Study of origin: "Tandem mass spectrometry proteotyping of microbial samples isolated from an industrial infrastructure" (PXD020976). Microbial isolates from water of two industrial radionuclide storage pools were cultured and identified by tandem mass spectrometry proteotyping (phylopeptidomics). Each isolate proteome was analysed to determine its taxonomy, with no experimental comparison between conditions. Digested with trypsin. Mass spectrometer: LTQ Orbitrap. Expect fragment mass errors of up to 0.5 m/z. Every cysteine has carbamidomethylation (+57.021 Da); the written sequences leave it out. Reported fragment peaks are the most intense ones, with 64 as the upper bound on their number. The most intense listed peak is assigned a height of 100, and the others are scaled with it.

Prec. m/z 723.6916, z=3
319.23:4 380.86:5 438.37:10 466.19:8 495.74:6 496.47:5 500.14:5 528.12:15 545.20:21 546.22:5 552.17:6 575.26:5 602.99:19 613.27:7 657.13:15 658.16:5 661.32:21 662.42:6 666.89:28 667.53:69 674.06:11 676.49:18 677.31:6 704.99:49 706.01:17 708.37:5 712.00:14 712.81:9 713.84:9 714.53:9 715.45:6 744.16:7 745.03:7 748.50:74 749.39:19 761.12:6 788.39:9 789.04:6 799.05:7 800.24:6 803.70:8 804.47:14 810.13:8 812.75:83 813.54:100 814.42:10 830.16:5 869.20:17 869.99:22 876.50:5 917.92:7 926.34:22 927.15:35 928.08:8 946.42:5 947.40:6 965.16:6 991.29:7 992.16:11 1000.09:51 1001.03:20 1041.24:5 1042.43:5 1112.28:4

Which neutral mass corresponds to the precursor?
2168.053 Da [(m/z − 1.00728) × 3].

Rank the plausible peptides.
GIFNLESGFTIDDGKSAQGGR
Estimated probability: 0.99
Alternative assignments: none

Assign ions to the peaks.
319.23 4 ?
380.86 5 ?
438.37 10 y(9)++
466.19 8 ?
495.74 6 y(10)++
496.47 5 ?
500.14 5 ?
528.12 15 ?
545.20 21 b(5)
546.22 5 b(5) M+1
552.17 6 ?
575.26 5 y(6)
602.99 19 y(12)++
613.27 7 ?
657.13 15 ?
658.16 5 ?
661.32 21 ?
662.42 6 ?
666.89 28 ?
667.53 69 ?
674.06 11 ?
676.49 18 y(13)++
677.31 6 ?
704.99 49 y(14)++ or y(20)+++
706.01 17 ?
708.37 5 ?
712.00 14 ?
712.81 9 ?
713.84 9 ?
714.53 9 ?
715.45 6 ?
744.16 7 ?
745.03 7 ?
748.50 74 y(15)++
749.39 19 ?
761.12 6 ?
788.39 9 ?
789.04 6 ?
799.05 7 ?
800.24 6 ?
803.70 8 ?
804.47 14 ?
810.13 8 ?
812.75 83 y(16)++
813.54 100 ?
814.42 10 ?
830.16 5 ?
869.20 17 ?
869.99 22 ?
876.50 5 ?
917.92 7 ?
926.34 22 y(18)++
927.15 35 ?
928.08 8 ?
946.42 5 ?
947.40 6 b(9)-H2O
965.16 6 ?
991.29 7 ?
992.16 11 ?
1000.09 51 y(19)++
1001.03 20 ?
1041.24 5 ?
1042.43 5 ?
1112.28 4 ?

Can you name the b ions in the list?
b5.

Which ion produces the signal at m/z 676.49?
You are looking at y(13)++ at m/z 676.49, which corresponds to the last 13 residues (FTIDDGKSAQGGR), charge 2+.

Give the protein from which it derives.
Outer membrane porin protein (R38712_02872, A0ABM9IP99, Ralstonia pickettii), residues 77 to 97; it is shared, with other genes numbering 1.

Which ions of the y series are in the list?
y6, y9, y10, y12, y13, y15, y16, y18 and y19.